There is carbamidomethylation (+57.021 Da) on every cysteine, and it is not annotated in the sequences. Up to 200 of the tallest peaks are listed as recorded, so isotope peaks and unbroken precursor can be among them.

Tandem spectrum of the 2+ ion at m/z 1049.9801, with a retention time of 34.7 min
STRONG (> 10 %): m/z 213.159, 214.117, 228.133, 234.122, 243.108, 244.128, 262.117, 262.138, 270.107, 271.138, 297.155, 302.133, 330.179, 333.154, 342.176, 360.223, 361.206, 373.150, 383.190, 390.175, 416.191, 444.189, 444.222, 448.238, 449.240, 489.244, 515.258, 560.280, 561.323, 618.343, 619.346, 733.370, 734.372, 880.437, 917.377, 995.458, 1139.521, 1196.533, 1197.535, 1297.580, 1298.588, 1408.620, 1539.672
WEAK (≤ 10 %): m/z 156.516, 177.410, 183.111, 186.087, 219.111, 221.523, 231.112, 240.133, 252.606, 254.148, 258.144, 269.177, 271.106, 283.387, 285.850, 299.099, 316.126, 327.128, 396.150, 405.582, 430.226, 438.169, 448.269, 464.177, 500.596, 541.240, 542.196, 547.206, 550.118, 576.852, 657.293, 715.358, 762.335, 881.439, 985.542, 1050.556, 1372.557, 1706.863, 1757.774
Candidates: {"AGVNFANQTGGSDFN(deam)GISVDK": 0.99}
Modified residues: deamidation on N15 | Molecular formula: C89H135N25O34 | Share of listed intensity explained: 70% | Backbone bonds with an ion: 15 of 20 | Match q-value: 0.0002 | Organism: Flavobacterium johnsoniae | Precursor neutral mass: 2097.946 Da
Fragment matches:
- 262.138: y2
- 361.206: y3
- 448.238: y4
- 561.323: y5
- 618.343: y6
- 733.370: y7
- 880.437: y8
- 995.458: y9
- 1139.521: y11
- 1196.533: y12
- 1297.580: y13
- 1539.672: y15
- 1757.774: y17
- 228.133: b3
- 342.176: b4
- 489.244: b5
- 560.280: b6
- 244.128: y2-H2O
- 430.226: y4-H2O
- 715.358: y7-H2O
- 1408.620: y14-NH3
- 657.293: b7-NH3
- 186.087: internal-AN
- 214.117: internal-VN
- 219.111: internal-FA
- 234.122: internal-NF-CO
- 240.133: internal-GIS-H2O
- 243.108: internal-NQ
- 258.144: internal-GIS
- 262.117: internal-NF
- 271.138: internal-GVN
- 302.133: internal-SVD
- 333.154: internal-NFA
- 449.240: y4 13C
- 619.346: y6 13C
- 734.372: y7 13C
- 881.439: y8 13C
- 1197.535: y12 13C
- 1298.588: y13 13C

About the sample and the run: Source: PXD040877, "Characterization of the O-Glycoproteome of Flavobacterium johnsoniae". Organism: Flavobacterium johnsoniae UW101. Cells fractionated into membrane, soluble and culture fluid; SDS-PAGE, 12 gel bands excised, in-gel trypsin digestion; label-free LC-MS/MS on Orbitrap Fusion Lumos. The sample: strain: UW101; material: soluble fraction; extract: SDS-PAGE gel bands, trypsin digest. Peptides were generated by digestion with trypsin. The instrument in this experiment was Orbitrap Fusion Lumos.